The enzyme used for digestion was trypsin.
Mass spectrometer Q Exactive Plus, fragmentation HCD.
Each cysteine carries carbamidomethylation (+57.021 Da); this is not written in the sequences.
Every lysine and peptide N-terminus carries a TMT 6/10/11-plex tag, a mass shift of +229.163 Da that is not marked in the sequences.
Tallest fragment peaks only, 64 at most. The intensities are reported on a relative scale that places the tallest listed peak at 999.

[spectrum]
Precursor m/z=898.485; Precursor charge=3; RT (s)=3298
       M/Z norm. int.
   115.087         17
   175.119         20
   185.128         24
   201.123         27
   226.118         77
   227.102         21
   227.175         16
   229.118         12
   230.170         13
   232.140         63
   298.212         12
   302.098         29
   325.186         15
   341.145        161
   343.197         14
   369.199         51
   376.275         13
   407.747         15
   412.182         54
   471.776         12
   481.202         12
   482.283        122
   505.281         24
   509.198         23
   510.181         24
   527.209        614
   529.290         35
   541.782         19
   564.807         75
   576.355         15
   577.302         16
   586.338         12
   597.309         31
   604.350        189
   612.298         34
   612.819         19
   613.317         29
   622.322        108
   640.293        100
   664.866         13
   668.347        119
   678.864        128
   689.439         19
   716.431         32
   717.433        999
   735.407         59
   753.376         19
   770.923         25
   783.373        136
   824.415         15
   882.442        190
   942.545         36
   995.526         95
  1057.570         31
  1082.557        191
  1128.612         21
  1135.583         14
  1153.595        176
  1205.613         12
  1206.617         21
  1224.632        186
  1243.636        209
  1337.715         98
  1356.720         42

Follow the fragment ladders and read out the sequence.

Precursor m/z = 898.485, charge = 3+, neutral mass = 2692.433 Da.

y series (read from the C-terminus; start 19.018, water plus a proton):
y1 175.119: +156.101 = R
y2 232.140: +57.021 = G
y3 369.199: +137.059 = H
y4 482.283: +113.084 = L/I
y5 597.309: +115.026 = D
y6 668.347: +71.038 = A
y7 783.373: +115.026 = D
y8 882.442: +99.069 = V
y9 995.526: +113.084 = L/I
y10 1082.557: +87.031 = S
y11 1153.595: +71.038 = A
y12 1224.632: +71.037 = A
y13 1337.715: +113.083 = L/I
Whole peptide (MH+) minus the last y ion: 1355.73 = a gap that this step does not resolve

b ions: N-terminus first, starting mass one proton (1.007):
b(n) 505.281: +504.274 = a gap, perhaps F + Q, or M(+15.99) + Q, after taking off the terminal +229.16
b(n) 604.350: +99.069 = V
b(n) 717.433: +113.083 = L/I
b(n) 942.545: +225.112 = a gap, perhaps P + Q
b(n) 1057.570: +115.025 = D
b(n) 1128.612: +71.042 = A
b(n) 1243.636: +115.024 = D
b(n) 1356.720: +113.084 = L/I

Partial sequence: {504.274}VL{225.112}DADLLAASLVDADLHGR. Any L could be I.

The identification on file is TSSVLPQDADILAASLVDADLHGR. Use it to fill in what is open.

(+229.16)-TSS accounts for the 504.274 gap (calc. 504.275).
PQ accounts for the 225.112 gap (calc. 225.111).
Whole peptide: calculated 2692.423 Da, measured 2692.433.

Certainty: 99%
Peaks accounted for: 175.119: y1, 232.140: y2, 369.199: y3, 482.283: y4, 597.309: y5, 668.347: y6, 783.373: y7, 882.442: y8, 995.526: y9, 1082.557: y10, 541.782: y10++, 1153.595: y11, 577.302: y11++, 1224.632: y12, 612.819: y12++, 1337.715: y13, 505.281: b3, 604.350: b4, 717.433: b5, 942.545: b7, 1057.570: b8, 1128.612: b9, 1243.636: b10, 1356.720: b11, 1135.583: y11-H2O, 1206.617: y12-H2O, 586.338: b4-H2O, 576.355: a4, 689.439: a5, 185.128: int LA, 201.123: int SL, 226.118: int PQ, 227.175: int IL, 229.118: int DI, 298.212: int ILA, 302.098: int DAD, 341.145: int PQD, 343.197: int LAAS, 412.182: int PQDA, 527.209: int PQDAD, 640.293: int PQDADI, 230.170: intact tag